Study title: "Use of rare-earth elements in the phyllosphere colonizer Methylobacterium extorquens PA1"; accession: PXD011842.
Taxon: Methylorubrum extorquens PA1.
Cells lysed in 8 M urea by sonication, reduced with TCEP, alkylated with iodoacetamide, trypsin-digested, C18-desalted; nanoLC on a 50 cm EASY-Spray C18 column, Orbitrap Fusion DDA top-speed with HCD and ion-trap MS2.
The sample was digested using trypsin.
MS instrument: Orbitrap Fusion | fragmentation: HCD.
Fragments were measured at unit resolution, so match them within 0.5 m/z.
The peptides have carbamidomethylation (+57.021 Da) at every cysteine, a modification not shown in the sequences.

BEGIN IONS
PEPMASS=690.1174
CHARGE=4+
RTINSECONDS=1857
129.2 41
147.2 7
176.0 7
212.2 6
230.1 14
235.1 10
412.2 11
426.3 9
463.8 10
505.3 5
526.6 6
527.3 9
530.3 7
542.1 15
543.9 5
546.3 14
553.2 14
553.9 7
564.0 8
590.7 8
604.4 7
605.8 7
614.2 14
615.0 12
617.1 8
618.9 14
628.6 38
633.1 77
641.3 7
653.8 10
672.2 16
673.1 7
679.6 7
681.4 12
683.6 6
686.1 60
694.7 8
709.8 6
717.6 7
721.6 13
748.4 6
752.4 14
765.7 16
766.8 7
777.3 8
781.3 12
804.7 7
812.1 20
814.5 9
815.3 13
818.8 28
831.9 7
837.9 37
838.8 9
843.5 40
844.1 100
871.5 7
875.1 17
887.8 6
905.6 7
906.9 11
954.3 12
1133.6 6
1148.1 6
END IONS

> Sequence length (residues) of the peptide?
It contains 26 residues.

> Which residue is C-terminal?
Lysine [K].

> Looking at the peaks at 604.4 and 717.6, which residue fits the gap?
A gap of 113.2 fits leucine or isoleucine (L/I), residue mass 113.1.

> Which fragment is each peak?
147.2 (y(1)), 604.4 (y(6)), 717.6 (y(7)), 905.6 (y(9)), 672.2 (y(13)²⁺), 721.6 (y(14)²⁺), 527.3 (y(15)³⁺), 818.8 (y(16)²⁺), 875.1 (y(17)²⁺), 954.3 (y(19)²⁺), 843.5 (y(24)³⁺), 230.1 (b(2)), 426.3 (b(7)²⁺), 590.7 (b(11)²⁺), 752.4 (b(21)³⁺), 129.2 (y(1)-H2O), 212.2 (b(2)-H2O), 765.7 (b(14)²⁺ or y(22)³⁺)

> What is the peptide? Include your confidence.
TKPHCNIGTIGHVDHGKTSLTAAITK
Chance of being right: 0.99

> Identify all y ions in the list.
y1, y6, y7, y9, y13, y14, y15, y16, y17, y19 and y24.